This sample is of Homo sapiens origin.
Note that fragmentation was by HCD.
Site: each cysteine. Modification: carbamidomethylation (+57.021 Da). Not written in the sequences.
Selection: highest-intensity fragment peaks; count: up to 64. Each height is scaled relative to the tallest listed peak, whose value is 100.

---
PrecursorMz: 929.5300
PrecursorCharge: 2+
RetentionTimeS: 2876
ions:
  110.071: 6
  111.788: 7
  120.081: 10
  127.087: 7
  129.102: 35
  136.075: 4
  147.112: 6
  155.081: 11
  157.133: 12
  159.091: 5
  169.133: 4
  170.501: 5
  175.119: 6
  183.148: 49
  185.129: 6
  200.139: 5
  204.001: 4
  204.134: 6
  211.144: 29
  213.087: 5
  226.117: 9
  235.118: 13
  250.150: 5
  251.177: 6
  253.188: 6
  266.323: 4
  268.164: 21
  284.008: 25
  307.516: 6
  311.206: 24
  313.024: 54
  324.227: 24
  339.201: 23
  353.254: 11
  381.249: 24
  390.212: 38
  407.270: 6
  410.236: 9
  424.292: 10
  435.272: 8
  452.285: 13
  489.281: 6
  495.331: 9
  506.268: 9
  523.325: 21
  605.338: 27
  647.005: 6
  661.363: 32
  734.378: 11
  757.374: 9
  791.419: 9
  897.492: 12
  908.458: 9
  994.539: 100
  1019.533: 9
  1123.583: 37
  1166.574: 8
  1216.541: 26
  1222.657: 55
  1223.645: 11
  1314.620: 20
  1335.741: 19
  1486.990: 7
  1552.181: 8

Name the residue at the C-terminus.
Lysine, K.

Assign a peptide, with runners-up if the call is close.
* ALAGPIIVEPHVTAVWGK (99%)

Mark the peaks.
ion	m/z
imm. H	110.071
y1-H2O	129.102
y1	147.112
a2	157.133
imm. W	159.091
b2	185.129
y2	204.134
internal-AGP	226.117
internal-GPI	268.164
internal-PII	324.227
internal-LAGP	339.201
internal-GPII	381.249
y3	390.212
b5	410.236
y4	489.281
a6	495.331
internal-PHVTA	506.268
b6	523.325
internal-PHVTAV	605.338
y6	661.363
y8	897.492
y9	994.539
y10	1123.583
y11	1222.657
y12	1335.741

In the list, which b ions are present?
b2, b5 and b6.